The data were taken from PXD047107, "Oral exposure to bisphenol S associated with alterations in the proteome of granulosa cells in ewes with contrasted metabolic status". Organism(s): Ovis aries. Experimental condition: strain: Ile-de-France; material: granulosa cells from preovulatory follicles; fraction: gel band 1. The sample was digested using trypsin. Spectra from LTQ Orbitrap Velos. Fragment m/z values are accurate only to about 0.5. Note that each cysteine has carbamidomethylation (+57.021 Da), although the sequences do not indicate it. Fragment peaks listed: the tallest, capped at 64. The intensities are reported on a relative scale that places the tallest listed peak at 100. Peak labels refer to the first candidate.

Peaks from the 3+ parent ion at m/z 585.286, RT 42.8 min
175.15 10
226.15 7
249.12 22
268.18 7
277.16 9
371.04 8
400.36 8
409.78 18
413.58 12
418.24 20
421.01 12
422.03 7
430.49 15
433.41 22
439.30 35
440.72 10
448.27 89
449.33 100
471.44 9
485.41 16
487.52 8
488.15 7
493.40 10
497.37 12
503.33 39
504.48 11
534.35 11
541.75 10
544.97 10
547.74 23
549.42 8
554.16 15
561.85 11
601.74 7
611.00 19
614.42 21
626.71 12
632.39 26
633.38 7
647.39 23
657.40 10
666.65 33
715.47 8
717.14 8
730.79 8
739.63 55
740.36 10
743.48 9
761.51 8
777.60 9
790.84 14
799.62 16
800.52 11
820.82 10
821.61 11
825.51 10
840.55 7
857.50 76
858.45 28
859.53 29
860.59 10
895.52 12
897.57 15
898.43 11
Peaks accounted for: 175.15 = y1+ | 503.33 = y4+ | 632.39 = y5+ | 857.50 = y7+ | 611.00 = y10++ | 739.63 = y12++ | 277.16 = b2+ | 534.35 = b4+ | 647.39 = b5+ | 449.33 = b7++ | 561.85 = b9++ | 840.55 = y7-NH3+ | 601.74 = y10-H2O++ | 504.48 = y4+ isotope | 633.38 = y5+ isotope | 858.45 = y7+ isotope
Call: LYKELPDPQESIQR, carrying a calcium ion in place of two protons (+37.947 Da) at an undetermined site
Confidence: high
Alternative assignments: none
Measured neutral mass: 1752.836 Da